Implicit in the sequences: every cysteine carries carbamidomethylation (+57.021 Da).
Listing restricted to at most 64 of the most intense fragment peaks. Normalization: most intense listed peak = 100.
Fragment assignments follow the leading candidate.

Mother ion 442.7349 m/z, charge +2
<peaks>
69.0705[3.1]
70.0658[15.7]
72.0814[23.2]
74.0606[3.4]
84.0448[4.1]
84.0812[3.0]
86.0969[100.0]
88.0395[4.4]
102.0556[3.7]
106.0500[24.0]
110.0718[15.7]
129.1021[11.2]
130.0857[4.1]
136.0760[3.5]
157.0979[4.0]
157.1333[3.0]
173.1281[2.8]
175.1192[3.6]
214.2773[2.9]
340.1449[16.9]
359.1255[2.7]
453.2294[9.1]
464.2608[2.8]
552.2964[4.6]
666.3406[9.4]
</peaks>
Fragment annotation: 106.05 (y1), 340.14 (b3), 453.23 (b4), 552.30 (b5), 666.34 (b6), 88.04 (y1-18), 464.26 (internal-HLVN), 72.08 (V immonium), 86.10 (L/I immonium), 110.07 (H immonium)
Assignment: AMHLVNIS
Confidence: almost certain, 99%
Elemental formula: C38H65N11O11S | Backbone bonds with an ion: 5 of 7 | Residues whose order the peaks leave open: A1-H3

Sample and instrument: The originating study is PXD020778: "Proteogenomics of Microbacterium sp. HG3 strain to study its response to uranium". The material is from Microbacterium sp. Experimental condition: strain: HG3. The digestion used trypsin. Which instrument? Q Exactive HF.